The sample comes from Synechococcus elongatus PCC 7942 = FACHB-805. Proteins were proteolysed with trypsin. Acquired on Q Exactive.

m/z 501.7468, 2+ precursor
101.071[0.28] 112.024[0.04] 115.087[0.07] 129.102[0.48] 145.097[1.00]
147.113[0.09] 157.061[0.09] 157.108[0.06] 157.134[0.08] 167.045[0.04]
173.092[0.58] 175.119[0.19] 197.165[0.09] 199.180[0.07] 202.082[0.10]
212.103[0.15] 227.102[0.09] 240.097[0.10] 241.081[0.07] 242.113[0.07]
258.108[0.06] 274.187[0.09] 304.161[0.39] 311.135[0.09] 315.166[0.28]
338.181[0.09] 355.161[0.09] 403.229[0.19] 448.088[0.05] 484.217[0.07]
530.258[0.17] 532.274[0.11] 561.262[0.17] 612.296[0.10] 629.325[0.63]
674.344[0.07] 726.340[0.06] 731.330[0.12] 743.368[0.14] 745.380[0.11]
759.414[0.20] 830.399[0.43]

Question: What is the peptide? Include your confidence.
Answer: TASNPEERV, 0.99

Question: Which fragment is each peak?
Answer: 145.097 -> a2, 173.092 -> b2, 202.082 -> internal SN, 212.103 -> internal NP, 227.102 -> internal PE, 242.113 -> b3-H2O, 274.187 -> y2, 315.166 -> y5^2+, 403.229 -> y3, 532.274 -> y4, 612.296 -> y5-NH3, 629.325 -> y5, 726.340 -> y6-NH3, 743.368 -> y6, 830.399 -> y7

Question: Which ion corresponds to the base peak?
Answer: m/z 145.097 corresponds to a2, i.e. the first 2 residues (TA), charge 1+, minus CO.

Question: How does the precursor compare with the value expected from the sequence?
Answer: The calculated m/z is 501.7462, so the error is +1.3 ppm.

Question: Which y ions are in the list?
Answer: y2, y3, y4, y5, y6 and y7.

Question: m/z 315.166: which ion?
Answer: m/z 315.166 is y5^2+: the last 5 residues (PEERV), charge 2+.